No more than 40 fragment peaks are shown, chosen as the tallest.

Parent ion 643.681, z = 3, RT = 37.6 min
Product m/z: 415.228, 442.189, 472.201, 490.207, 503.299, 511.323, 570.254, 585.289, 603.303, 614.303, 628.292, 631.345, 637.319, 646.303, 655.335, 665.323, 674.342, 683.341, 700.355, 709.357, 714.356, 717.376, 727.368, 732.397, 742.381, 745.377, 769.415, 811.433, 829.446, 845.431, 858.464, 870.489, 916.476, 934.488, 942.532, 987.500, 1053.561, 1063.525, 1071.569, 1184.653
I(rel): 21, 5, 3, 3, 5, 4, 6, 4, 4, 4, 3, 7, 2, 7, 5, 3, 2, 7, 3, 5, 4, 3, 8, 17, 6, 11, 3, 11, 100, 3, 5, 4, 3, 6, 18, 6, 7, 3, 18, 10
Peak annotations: y5 = 631.345, y6 +T = 732.397, y7 +P = 829.446, y7 2+ = 415.228, y8 +L = 942.532, y9 +E = 1071.569, y10 +I = 1184.653, b7 = 646.303, b8 +V = 745.377, b9 +I = 858.464, b10 +E = 987.500, y7-H2O = 811.433, y9-H2O = 1053.561, b7-H2O = 628.292, b8-H2O = 727.368, internal PTQDQ = 570.254, internal PTQDQL = 683.341
Matches: {"AALSTSDVIELPTQDQLK": "good, 90%"}
PTMs: none
Chemical formula: C83H141N21O31
Calculated monoisotopic mass: 1928.0102 Da
Backbone bonds with an ion: 7 of 17
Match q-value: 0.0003
Stretches of unproven order: A1-D7, Q14-K18

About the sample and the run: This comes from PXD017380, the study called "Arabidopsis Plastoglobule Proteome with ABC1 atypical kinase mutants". Species of origin: Arabidopsis thaliana. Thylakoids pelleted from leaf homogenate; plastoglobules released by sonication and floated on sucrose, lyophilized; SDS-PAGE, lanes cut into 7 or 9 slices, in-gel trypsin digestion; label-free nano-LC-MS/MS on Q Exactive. Sample details: strain: Col-0; time: 2.5 weeks growth; medium: soil, 16 hour photoperiod. The protease here was trypsin. Which instrument? Q Exactive.